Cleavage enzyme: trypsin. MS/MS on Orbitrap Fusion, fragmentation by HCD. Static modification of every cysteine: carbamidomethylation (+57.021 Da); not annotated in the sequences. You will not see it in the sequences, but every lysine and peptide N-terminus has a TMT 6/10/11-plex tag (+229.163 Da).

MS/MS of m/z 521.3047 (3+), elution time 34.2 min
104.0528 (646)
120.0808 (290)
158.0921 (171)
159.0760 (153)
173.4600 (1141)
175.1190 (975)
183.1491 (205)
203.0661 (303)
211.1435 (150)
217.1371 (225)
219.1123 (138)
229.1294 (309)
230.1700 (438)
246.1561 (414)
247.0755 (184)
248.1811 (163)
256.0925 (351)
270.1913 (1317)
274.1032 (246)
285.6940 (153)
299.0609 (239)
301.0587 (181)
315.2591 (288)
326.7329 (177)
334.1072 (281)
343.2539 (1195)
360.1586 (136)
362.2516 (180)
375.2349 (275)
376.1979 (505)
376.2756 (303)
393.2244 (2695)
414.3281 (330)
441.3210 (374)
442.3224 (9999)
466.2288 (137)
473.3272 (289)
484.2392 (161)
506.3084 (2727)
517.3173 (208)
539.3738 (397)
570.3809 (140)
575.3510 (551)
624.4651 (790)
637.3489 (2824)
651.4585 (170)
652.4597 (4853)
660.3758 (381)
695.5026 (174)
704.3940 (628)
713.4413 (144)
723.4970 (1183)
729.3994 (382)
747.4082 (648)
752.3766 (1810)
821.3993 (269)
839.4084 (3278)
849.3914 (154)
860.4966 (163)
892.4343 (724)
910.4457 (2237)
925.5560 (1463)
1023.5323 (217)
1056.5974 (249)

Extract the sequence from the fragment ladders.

Taking the precursor at m/z 521.3047 with its charge of 3+, we get a neutral mass of 1560.892 Da.

Reading the y ions from the C-terminus, with water plus a proton (19.018) as the start:
y1 175.1190: +156.1012 = R
y2 246.1561: +71.0371 = A
y3 393.2244: +147.0683 = F
y4 506.3084: +113.0840 = L/I
y5 637.3489: +131.0405 = M
y6 752.3766: +115.0277 = D
y7 839.4084: +87.0318 = S
y8 910.4457: +71.0373 = A
y9 1023.5323: +113.0866 = L/I
The whole peptide (MH+) lies 538.37 above the last y ion, matching an unresolved gap

b ladder (N-terminus first), start = proton (1.007):
b1 343.2539: +342.2466 = L/I with the terminal +229.16
b2 442.3224: +99.0685 = V
b3 539.3738: +97.0514 = P
b4 652.4597: +113.0859 = L/I
b5 723.4970: +71.0373 = A
b7 925.5560: +202.0590 = a gap, perhaps A + M, or D + S
b8 1056.5974: +131.0414 = M

Assigned peptide LVPLASDMIFAR, theoretical mass 1560.890 Da. Telling L from I takes more than these masses.

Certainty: very strong, 99%
Peaks accounted for: 175.1190 [y(1)] | 246.1561 [y(2)] | 393.2244 [y(3)] | 506.3084 [y(4)] | 637.3489 [y(5)] | 752.3766 [y(6)] | 839.4084 [y(7)] | 910.4457 [y(8)] | 1023.5323 [y(9)] | 343.2539 [b(1)] | 442.3224 [b(2)] | 539.3738 [b(3)] | 652.4597 [b(4)] | 723.4970 [b(5)] | 925.5560 [b(7)] | 1056.5974 [b(8)] | 158.0921 [y(1)-NH3] | 229.1294 [y(2)-NH3] | 376.1979 [y(3)-NH3] | 821.3993 [y(7)-H2O] | 892.4343 [y(8)-H2O] | 315.2591 [a(1)] | 414.3281 [a(2)] | 624.4651 [a(4)] | 695.5026 [a(5)] | 159.0760 [internal AS] | 183.1491 [internal PL-CO] | 203.0661 [internal SD] | 211.1435 [internal PL] | 219.1123 [internal FA] | 247.0755 [internal DM] | 256.0925 [internal ASD-H2O] | 274.1032 [internal ASD] | 334.1072 [internal SDM] | 360.1586 [internal DMI] | 484.2392 [internal PLASD] | 104.0528 [imm M] | 120.0808 [imm F] | 230.1700 [intact tag]